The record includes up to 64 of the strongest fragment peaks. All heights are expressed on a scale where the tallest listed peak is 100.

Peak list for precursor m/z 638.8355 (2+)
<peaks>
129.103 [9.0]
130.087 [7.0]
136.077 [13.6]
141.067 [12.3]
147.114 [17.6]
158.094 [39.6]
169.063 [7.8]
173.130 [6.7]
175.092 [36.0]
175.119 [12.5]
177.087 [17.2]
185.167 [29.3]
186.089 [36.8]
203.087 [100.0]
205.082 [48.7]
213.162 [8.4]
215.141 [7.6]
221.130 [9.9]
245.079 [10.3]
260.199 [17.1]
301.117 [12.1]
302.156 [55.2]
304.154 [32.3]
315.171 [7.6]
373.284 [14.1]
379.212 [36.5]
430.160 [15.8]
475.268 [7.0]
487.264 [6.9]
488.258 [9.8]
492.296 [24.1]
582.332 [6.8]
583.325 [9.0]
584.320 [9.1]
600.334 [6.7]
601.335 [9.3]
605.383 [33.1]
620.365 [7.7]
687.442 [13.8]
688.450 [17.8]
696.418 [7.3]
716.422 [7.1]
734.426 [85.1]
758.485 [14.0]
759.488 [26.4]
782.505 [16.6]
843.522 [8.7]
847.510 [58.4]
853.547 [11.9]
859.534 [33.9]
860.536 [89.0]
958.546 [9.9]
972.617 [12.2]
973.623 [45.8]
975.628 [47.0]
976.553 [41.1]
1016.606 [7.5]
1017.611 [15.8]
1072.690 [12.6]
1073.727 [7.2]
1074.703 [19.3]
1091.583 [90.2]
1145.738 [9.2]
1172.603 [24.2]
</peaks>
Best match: NADEIELIGFR
Conf.: 99%
Mods: none | Molecular formula: C56H89N15O19 | Theoretical neutral mass: 1275.6459 Da | Backbone bonds with an ion: 8 of 10 | Measured neutral mass: 1275.656 Da
Fragment assignments: a2 (158.094), b2-NH3 (169.063), y1 (175.119), b2 (186.089), b3 (301.117), y3 (379.212), b4 (430.160), y4-NH3 (475.268), y4 (492.296), y5 (605.383), y6-H2O (716.422), y6 (734.426), y7 (847.510), y8-H2O (958.546), y8 (976.553), y9 (1091.583)

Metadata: Enzyme used for proteolysis: trypsin. MS/MS on Orbitrap Fusion Lumos, fragmentation by HCD.